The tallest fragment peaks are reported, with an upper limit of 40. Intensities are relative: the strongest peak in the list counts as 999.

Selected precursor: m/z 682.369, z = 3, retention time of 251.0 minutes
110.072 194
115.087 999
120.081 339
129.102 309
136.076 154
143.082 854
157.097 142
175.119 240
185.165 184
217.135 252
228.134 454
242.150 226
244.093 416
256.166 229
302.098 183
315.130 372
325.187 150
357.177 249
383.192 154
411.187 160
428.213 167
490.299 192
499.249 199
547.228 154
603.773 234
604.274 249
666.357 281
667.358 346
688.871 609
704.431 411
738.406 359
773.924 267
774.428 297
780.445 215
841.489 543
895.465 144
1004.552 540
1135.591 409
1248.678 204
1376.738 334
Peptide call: [Carbamyl]-VLNEAVGALMYHTITLTR (99%)
Elemental formula: C90H149N25O27S
Theoretical neutral mass: 2044.0775 Da
Matched intensity: 77%
Backbone bonds with an ion: 12 of 17
Protein match: C-terminal-binding protein 1 (CTBP1, Q13363)
Location: 66-83
Species: Homo sapiens
Stretches of unproven order: N3-E4, G7-A8, T13-I14, T15-T17
Assignments: 110.072 immonium H, 115.087 a1, 129.102 int(VG-CO), 136.076 immonium Y, 143.082 b1, 157.097 int(VG), 175.119 y1, 228.134 int(LN), 242.150 int(GAL), 244.093 int(NE), 256.166 b2, 315.130 int(NEA), 357.177 int(LNE), 428.213 int(LNEA), 490.299 y4, 499.249 b4, 688.871 y12^2, 704.431 y6, 738.406 y13^2, 773.924 y14^2, 774.428 y14^2 iso1, 841.489 y7, 895.465 y16^2, 1004.552 y8, 1135.591 y9, 1248.678 y10, 1376.738 y12

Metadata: The sample under study is from Homo sapiens. Recorded for this sample: material: cell line; strain: KURAMOCHI. Digestion was done with trypsin. Fragmentation type: HCD.